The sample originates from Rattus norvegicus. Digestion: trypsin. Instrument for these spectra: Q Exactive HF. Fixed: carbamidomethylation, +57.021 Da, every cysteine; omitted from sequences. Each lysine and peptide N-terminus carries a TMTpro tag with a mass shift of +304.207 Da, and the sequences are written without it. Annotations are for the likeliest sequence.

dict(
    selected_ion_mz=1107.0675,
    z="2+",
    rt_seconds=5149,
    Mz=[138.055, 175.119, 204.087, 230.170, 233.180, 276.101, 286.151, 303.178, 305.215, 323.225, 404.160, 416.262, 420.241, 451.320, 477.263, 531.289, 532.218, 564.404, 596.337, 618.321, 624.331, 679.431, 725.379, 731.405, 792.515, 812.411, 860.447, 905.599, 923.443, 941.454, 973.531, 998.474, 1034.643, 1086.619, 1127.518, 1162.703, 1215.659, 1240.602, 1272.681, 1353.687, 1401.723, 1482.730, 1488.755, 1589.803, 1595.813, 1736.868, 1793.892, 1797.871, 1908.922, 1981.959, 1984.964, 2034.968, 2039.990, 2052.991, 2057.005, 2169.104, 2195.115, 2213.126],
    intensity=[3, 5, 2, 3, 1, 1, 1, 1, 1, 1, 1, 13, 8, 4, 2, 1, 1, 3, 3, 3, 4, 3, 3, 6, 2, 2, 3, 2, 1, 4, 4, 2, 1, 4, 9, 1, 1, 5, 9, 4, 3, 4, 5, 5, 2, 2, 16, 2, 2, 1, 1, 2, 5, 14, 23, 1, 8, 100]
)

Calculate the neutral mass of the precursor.
By the relation M = (m/z − 1.00728) × 2, M is 2212.120 Da.

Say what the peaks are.
- y1+ +R, 175.119
- y2+ +Q, 303.178
- y3+ +I, 416.262
- y4+ +D, 531.289
- y5+ +S, 618.321
- y6+ +I, 731.405
- y7+ +E, 860.447
- y8+ +L, 973.531
- y9+ +I, 1086.619
- y10+ +E, 1215.659
- y11+ +G, 1272.681
- y12+ +E, 1401.723
- y13+ +S, 1488.755
- y14+ +T, 1589.803
- y15+ +F, 1736.868
- y16+ +G, 1793.892
- b1+ +D, 420.241
- b2+ +G, 477.263
- b3+ +F, 624.331
- b4+ +T, 725.379
- b5+ +S, 812.411
- b6+ +E, 941.454
- b7+ +G, 998.474
- b8+ +E, 1127.518
- b9+ +I, 1240.602
- b10+ +L, 1353.687
- b11+ +E, 1482.730
- b12+ +I, 1595.813
- b14+ +SD, 1797.871
- y2-NH3+, 286.151
- b6-H2O+, 923.443
- a3+, 596.337
- prec+, 2213.126
- whole tag, 305.215

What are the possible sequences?
DGFTSEGEILEISDIQR
Confidence in the match: almost certain